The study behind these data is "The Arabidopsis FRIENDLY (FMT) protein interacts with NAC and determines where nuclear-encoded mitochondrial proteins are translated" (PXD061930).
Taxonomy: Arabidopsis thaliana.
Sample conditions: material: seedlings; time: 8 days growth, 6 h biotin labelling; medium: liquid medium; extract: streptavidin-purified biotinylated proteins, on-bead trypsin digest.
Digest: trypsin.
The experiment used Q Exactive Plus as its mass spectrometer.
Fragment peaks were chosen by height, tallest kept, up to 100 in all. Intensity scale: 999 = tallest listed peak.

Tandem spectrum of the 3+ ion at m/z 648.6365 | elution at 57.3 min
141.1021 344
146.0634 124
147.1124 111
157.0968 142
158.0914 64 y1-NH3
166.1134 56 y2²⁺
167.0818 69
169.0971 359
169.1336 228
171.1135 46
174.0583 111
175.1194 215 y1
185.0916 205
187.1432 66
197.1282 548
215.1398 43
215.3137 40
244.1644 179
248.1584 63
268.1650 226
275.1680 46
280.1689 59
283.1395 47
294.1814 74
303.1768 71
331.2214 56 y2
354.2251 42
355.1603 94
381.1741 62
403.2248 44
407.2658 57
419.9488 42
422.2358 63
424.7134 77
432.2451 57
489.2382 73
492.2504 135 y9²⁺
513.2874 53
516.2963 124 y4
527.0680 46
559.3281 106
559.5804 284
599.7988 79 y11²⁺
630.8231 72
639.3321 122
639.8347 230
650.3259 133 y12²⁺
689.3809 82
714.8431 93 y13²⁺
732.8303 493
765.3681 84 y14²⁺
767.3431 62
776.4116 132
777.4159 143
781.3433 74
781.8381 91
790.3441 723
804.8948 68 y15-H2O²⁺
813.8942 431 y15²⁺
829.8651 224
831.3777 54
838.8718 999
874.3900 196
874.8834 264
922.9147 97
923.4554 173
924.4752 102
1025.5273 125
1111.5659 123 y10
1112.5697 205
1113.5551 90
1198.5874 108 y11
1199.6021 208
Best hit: (+42.01)-M(+15.99)QPTETSQPAPSDQGRR (very high, 99%)
Calculated mass: 1942.8803 Da | Precursor mass error: +3.8 ppm | Explained intensity: 16% | Backbone bonds with an ion: 10 of 16 | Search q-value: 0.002 | Neutral mass: 1942.888 Da | Order taken from the database: M1-Q2, P9-D13, Q14-G15